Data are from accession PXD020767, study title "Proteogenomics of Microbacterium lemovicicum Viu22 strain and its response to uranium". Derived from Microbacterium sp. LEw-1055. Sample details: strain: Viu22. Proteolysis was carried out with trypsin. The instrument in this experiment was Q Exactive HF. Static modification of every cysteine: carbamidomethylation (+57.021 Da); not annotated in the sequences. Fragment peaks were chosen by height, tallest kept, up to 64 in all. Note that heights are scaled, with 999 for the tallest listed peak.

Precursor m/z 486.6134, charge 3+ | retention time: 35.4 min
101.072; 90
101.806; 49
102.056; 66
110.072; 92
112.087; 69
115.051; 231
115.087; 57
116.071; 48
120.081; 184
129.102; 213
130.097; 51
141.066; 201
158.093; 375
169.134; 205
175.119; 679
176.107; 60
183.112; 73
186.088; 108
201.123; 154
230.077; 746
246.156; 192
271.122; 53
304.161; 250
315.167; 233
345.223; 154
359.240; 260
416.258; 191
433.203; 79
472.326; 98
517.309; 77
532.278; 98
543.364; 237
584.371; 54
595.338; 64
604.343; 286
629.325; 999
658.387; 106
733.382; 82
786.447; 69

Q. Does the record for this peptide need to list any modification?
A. No, nothing to report.

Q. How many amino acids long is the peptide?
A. Length: 13 residues.

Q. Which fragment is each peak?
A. {"immonium E": 102.056, "immonium R-NH3": 112.087, "y1-NH3": 158.093, "y1": 175.119, "y3": 345.223, "y4": 416.258, "y5": 517.309, "b5-NH3": 595.338, "y6": 604.343, "y7": 733.382}

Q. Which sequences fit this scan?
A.
1. KMRPVIESTAGIR (99%)
Further peaks fit a co-eluting peptide: ANQDAILAR/2 at m/z 486.27, with b2 186.088, y2 246.156, y3 359.240, y4 472.326, y5 543.364, y6 658.387, y7 786.447